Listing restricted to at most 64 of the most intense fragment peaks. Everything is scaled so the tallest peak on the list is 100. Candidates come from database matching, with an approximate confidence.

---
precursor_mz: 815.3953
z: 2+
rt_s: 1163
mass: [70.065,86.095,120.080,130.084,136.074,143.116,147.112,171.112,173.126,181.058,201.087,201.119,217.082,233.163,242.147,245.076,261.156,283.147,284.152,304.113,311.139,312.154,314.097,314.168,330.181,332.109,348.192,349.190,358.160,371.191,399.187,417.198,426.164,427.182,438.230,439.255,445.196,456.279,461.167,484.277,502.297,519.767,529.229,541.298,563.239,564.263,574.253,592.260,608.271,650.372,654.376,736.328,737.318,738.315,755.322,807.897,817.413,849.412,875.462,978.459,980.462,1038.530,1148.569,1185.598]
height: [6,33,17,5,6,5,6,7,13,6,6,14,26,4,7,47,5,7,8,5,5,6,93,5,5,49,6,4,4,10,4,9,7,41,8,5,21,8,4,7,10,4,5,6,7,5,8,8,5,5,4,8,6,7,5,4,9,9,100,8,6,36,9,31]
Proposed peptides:
1. DESIFYPEFNQLK	0.99
Precursor mass error: +2.3 ppm | Intensity explained: 71% | Observed mass: 1628.776 Da
Labelled peaks: 875.462 = y7, 314.097 = b3-H2O, 332.109 = b3, 245.076 = b2, 427.182 = b4-H2O, 1038.530 = y8, 86.095 = imm L/I, 1185.598 = y9, 217.082 = a2, 445.196 = b4, 120.080 = imm F, 502.297 = y4, 417.198 = a4, 592.260 = b5, 438.230 = y7^2+, 574.253 = b5-H2O, 737.318 = b6-H2O, 348.192 = int SIF, 136.074 = imm Y, 147.112 = y1, 70.065 = imm P, 311.139 = int FY, 130.084 = y1-NH3, 755.322 = b6, 330.181 = int SIF-H2O, 304.113 = a3, 564.263 = a5, 519.767 = y8^2+

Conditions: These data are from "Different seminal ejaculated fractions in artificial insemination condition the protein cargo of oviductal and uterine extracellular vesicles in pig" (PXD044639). Sample origin: Sus scrofa domesticus. Recorded for this sample: strain: Large White x Landrace crossbred sows; time: day 6 after onset of estrus or insemination; method: Agilent 6550 Q-TOF, reversed-phase C18, positive ESI, auto MS/MS. Digest: trypsin. MS2 fragmentation method: CID.